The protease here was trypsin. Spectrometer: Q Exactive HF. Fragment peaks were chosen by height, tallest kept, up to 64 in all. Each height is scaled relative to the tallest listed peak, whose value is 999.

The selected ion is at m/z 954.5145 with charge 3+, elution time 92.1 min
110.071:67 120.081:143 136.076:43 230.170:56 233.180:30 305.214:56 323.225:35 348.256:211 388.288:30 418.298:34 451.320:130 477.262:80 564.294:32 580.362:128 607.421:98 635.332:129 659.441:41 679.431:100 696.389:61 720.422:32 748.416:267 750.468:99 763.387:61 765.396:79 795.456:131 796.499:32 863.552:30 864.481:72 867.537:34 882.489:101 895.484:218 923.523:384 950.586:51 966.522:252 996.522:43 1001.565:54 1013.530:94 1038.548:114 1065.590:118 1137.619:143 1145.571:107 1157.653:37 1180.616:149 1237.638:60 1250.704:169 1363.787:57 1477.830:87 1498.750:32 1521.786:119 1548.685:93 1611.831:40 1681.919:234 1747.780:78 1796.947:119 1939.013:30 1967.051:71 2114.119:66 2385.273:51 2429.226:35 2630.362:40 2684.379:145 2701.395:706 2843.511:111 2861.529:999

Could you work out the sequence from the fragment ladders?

The precursor's neutral mass is 2860.522 Da, given m/z 954.5145 and charge 3+.

The y ladder begins at 19.018 (water plus a proton) and is read from the C-terminus:
y1 451.320: +432.302 = K(+304.21)
y2 607.421: +156.101 = R
y(n) 923.523: +316.102 = a stretch of undetermined residues
y(n) 1038.548: +115.025 = D
y(n) 1137.619: +99.071 = V
y(n) 1250.704: +113.085 = L/I
y(n) 1363.787: +113.083 = L/I
y(n) 1477.830: +114.043 = N
y(n) 1681.919: +204.089 = a gap that may be F + G (this step gives no order)
y(n) 1796.947: +115.028 = a gap consistent with D
y(n) 1967.051: +170.104 = a gap that may be A + V, or G + L/I (this step gives no order)
y(n) 2114.119: +147.068 = F
y(n) 2385.273: +271.154 = a stretch of undetermined residues
The gap from the last y ion to the whole peptide (MH+) is 476.26, which corresponds to a gap that may be D + G, after taking off the terminal +304.21 (this step gives no order)

b ions, from the N-terminus, starting at a proton (1.007):
b2 477.262: +476.255 = a gap that may be D + G, after taking off the terminal +304.21 (this step gives no order)
b3 564.294: +87.032 = S
b4 635.332: +71.038 = A
b5 748.416: +113.084 = L/I
b6 895.484: +147.068 = F
b7 966.522: +71.038 = A
b8 1065.590: +99.068 = V
b9 1180.616: +115.026 = a gap consistent with D
b10 1237.638: +57.022 = G
b12 1498.750: +261.112 = a gap that may be F + N (this step gives no order)
b13 1611.831: +113.081 = L/I
b(n) 1939.013: +327.182 = a stretch of undetermined residues

Across the two ladders, b 1237.638 to the complement of y 1477.830: 147.07 = F

These singly charged ions give only part of the sequence: [gap 476.255]SALFAV[gap 115.026]GFNLLVD[gap 316.102]RK(tmtpro). I and L are not distinguished.

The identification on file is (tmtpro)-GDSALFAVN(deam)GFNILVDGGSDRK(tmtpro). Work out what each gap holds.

(tmtpro)-GD weighs 476.256, for the gap of 476.255.
N(deam) weighs 115.027, for the gap of 115.026.
GGSD weighs 316.102, for the gap of 316.102.
The whole peptide comes to 2860.522 Da, against 2860.522 measured.

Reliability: 99%
Peaks accounted for:
ion	m/z
precursor	2861.529
y6	923.523
b5	748.416
b7	966.522
y13	1681.919
b6	895.484
y9	1250.704
b9	1180.616
Imm-F	120.081
y8	1137.619
y1	451.320
b4	635.332
y14	1796.947
b8	1065.590
y7	1038.548
y2	607.421
y11	1477.830
b2	477.262
y16	1967.051
y17	2114.119
b10	1237.638
y10	1363.787
cleaved tag	305.214
y20	2385.273
b13	1611.831
b3	564.294
b12	1498.750
a5	720.422
b16	1939.013